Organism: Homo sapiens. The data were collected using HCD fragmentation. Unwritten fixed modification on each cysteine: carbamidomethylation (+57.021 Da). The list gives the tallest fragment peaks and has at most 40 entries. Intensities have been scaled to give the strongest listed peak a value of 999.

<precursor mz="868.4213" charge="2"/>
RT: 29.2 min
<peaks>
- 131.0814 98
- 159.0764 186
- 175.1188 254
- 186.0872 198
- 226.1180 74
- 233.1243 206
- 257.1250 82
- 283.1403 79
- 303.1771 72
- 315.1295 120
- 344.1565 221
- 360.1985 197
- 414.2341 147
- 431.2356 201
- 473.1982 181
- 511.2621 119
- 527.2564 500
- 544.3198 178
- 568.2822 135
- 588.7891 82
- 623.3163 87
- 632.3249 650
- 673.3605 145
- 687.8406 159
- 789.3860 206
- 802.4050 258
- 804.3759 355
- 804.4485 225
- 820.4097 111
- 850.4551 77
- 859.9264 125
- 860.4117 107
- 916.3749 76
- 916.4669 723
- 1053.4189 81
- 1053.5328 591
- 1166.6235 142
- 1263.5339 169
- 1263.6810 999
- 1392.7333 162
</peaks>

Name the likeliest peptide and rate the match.
1) SAGQEPLHNEELAGAGR [0.99]

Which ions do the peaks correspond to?
632.3249 is y12 2+, 527.2564 is y10 2+, 802.4050 is y8, 175.1188 is y1, 344.1565 is b4, 789.3860 is y15 2+, 431.2356 is y5, 186.0872 is int(GQ), 360.1985 is y4, 159.0764 is b2, 473.1982 is b5, 544.3198 is y6, 687.8406 is y13-H2O 2+, 673.3605 is y7, 315.1295 is int(GQE), 131.0814 is a2, 623.3163 is y12-H2O 2+, 257.1250 is int(AGQ), 303.1771 is y3

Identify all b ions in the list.
b2, b4 and b5.